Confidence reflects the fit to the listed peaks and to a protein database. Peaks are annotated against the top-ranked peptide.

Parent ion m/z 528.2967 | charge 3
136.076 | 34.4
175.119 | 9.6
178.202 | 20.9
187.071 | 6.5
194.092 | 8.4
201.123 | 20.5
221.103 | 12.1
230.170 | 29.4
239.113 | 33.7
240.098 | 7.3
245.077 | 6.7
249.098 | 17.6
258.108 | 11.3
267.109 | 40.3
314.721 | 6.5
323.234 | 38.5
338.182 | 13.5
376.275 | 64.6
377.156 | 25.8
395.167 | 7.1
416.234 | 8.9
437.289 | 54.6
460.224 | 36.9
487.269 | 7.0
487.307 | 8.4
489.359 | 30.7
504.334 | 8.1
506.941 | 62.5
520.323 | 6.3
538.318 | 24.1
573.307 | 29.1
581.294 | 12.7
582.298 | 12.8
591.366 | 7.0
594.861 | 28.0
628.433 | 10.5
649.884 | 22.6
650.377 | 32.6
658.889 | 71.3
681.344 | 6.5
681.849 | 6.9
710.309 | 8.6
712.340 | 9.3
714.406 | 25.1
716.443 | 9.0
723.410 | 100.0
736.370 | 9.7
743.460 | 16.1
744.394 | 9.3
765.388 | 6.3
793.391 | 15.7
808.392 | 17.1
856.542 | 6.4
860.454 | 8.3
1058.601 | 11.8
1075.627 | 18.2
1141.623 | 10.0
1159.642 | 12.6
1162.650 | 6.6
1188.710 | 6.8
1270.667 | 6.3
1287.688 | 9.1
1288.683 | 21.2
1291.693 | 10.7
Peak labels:
376.275 y1 +K[TMT6plex]
489.359 y2 +L
323.234 y3++ +R
437.289 y5++ +LD
1075.627 y7 +SD
538.318 y7++
1188.710 y8 +I
594.861 y8++
658.889 y9++ +Q
723.410 y10++ +E
267.109 b2 +HE
395.167 b3 +Q
710.309 b6 +ISD
628.433 y3-NH3
314.721 y3-NH3++
743.460 y4-NH3
856.542 y5-NH3
1058.601 y7-NH3
649.884 y9-H2O++
650.377 y9-NH3++
714.406 y10-H2O++
249.098 b2-H2O
377.156 b3-H2O
239.113 a2
201.123 int IS
240.098 int EQ-H2O
258.108 int EQ
230.170 whole tag
Call: HEQISDLDRLK[TMT6plex]
Confidence in the match: secure
Chemical formula: C65[13C]4H116N19[15N]O22
Theoretical neutral mass: 1581.8678 Da
Precursor error: +0.3 ppm
Protein match: Tripeptidyl-peptidase 2 (Tpp2, Q64514)
Protein positions: 894-904
Taxon: Mus musculus
Precursor neutral mass: 1581.868 Da
Stretches of unproven order: S5-D6, L7-D8

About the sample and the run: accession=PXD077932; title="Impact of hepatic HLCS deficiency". Organism of origin: Mus musculus. Recorded for this sample: run type: fraction series; material: liver; genotype: Hlcs floxed; time: 24 h fasted; tmt mix: eGFP-injected control and iCre-injected Hlcs liver knockout; fraction: 24. Protease for the digest: trypsin. Acquisition: HCD on Orbitrap Fusion Lumos.